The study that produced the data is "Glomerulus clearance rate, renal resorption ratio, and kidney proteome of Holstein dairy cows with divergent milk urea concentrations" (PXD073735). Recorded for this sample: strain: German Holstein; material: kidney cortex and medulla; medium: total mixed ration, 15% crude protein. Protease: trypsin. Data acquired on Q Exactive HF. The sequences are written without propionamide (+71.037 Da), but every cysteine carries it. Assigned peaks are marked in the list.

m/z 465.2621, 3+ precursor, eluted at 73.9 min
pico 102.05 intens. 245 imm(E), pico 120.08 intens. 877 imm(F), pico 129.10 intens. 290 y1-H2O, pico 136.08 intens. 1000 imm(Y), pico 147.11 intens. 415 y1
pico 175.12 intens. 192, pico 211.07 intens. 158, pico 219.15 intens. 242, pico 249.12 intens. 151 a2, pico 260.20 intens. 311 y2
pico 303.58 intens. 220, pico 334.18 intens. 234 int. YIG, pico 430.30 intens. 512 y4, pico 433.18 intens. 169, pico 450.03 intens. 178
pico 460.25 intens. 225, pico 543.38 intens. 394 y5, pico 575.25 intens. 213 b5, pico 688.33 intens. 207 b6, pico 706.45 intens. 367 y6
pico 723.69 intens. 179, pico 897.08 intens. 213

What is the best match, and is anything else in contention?
FENSPLYIGLIK (prob. 0.99)

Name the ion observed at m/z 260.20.
Ion: y2. m/z: 260.20. Corresponds to the last 2 residues (IK), charge 1+.

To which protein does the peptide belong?
Solute carrier organic anion transporter family member (SLCO1A2, A0ABI0NKX7), residues 203 to 214.